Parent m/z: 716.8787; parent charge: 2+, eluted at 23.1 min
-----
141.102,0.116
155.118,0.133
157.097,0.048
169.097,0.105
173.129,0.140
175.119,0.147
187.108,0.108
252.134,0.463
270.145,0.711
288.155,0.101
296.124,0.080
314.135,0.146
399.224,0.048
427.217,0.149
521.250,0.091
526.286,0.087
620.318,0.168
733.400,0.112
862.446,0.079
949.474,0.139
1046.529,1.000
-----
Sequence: VSTVPSEIVMQSR, 99%
Modified residues: none
Molecular formula: C60H105N17O21S
Monoisotopic mass: 1431.7392 Da
Error: +2.6 ppm
Bond coverage: 9 of 12
Precursor neutral mass: 1431.743 Da
Annotation:
169.097,b2-H2O
175.119,y1
187.108,b2
270.145,b3-H2O
288.155,b3
296.124,int PSE-H2O
314.135,int PSE
427.217,int PSEI
521.250,y4
526.286,int PSEIV
620.318,y5
733.400,y6
862.446,y7
949.474,y8
1046.529,y9

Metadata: Cleavage enzyme: trypsin. Which instrument? Q Exactive.